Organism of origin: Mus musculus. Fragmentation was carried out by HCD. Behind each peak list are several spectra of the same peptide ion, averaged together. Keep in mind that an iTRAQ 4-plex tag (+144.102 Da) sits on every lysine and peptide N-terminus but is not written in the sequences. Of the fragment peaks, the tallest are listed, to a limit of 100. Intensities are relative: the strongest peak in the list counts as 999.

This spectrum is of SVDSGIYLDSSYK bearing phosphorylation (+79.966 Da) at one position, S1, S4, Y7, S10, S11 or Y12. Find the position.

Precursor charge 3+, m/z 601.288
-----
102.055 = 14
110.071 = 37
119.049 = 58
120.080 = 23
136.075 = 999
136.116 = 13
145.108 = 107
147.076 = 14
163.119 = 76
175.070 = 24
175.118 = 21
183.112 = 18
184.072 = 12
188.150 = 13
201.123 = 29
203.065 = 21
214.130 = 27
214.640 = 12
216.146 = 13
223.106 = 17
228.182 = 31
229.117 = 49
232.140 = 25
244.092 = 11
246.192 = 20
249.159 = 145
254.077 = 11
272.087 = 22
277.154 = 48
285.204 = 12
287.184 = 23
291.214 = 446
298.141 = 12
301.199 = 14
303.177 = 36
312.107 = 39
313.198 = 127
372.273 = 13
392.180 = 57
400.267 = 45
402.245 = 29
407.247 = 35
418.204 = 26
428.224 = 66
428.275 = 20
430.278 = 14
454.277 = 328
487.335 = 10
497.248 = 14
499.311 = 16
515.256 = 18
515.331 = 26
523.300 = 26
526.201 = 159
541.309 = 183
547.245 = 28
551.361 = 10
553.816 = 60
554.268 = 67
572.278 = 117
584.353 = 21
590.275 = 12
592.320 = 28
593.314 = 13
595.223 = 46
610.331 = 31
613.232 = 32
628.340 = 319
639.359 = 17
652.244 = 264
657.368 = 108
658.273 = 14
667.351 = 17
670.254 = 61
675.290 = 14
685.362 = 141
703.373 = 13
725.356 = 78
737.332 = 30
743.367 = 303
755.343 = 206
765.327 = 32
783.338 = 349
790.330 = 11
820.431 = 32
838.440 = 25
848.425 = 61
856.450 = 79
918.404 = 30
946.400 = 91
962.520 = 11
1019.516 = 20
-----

The ions b1 at 312.107 and b3 at 526.201 fit S1 and not S4. Modification at S1 explains b3 at 526.201, b5 at 670.254 and b6 at 783.338; modification at Y7 does not. Ion evidence (y4 at 628.340, y5 at 743.367 and b6 at 783.338) fits S1, not S10. The site is S1, that is, S(+79.97)VDSGIYLDSSYK.

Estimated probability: 99%
Identified fragments: 291.214 y1, 454.277 y2, 541.309 y3, 628.340 y4, 743.367 y5, 856.450 y6, 1019.516 y7, 312.107 b1, 526.201 b3, 613.232 b4, 670.254 b5, 783.338 b6, 946.400 b7, 523.300 y3-H2O, 610.331 y4-H2O, 725.356 y5-H2O, 838.440 y6-H2O, 313.198 b2-H3PO4, 428.224 b3-H3PO4, 515.256 b4-H3PO4, 595.223 b4-H2O, 572.278 b5-H3PO4, 652.244 b5-H2O, 685.362 b6-H3PO4, 765.327 b6-H2O, 848.425 b7-H3PO4, 755.343 a6, 918.404 a7, 147.076 internal SS-CO, 175.070 internal SS, 201.123 internal LD-CO, 203.065 internal DS, 229.117 internal LD, 249.159 internal IY-CO, 277.154 internal IY, 392.180 internal YLD, 136.075 imm. Y, 145.108 intact tag